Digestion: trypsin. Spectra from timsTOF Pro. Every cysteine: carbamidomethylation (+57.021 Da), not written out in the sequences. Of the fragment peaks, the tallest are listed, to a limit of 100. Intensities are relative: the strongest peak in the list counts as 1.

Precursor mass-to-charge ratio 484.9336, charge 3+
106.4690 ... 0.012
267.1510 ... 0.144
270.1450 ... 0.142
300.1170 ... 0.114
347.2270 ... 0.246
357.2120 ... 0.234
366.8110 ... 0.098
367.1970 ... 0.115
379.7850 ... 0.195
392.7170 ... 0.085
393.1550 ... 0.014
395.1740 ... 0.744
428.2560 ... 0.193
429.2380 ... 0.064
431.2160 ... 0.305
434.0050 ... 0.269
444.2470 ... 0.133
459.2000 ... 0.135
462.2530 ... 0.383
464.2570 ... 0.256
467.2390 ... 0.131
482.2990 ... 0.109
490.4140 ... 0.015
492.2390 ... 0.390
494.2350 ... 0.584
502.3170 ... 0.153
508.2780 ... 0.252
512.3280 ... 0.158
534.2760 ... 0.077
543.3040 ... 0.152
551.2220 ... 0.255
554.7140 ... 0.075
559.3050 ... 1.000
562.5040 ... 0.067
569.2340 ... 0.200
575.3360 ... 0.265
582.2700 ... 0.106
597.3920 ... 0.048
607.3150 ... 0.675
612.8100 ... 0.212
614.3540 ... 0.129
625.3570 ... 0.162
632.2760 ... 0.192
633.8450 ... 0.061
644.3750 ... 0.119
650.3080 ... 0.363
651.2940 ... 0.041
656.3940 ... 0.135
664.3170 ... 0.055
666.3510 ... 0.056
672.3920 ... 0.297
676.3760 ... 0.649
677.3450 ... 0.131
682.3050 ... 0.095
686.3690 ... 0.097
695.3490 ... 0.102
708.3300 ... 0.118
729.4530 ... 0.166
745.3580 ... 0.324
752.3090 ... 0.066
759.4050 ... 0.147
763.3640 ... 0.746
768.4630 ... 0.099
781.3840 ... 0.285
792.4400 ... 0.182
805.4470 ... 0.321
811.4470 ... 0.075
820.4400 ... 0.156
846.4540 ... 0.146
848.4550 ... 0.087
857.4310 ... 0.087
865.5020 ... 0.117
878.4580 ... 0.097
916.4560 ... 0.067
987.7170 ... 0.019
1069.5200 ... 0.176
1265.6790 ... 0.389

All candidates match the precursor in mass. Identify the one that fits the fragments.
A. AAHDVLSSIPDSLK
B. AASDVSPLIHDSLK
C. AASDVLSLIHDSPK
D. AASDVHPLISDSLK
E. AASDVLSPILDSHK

A, sequence AAHDVLSSIPDSLK.

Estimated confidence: 90%
Fragment assignments: y3 at 347.2270, y4 at 462.2530, y5 at 559.3050, y6 at 672.3920, y8 at 846.4540, b4 at 395.1740, b5 at 494.2350, b6 at 607.3150, b8 at 781.3840, y4-H2O at 444.2470, b8-H2O at 763.3640, internal PDS at 300.1170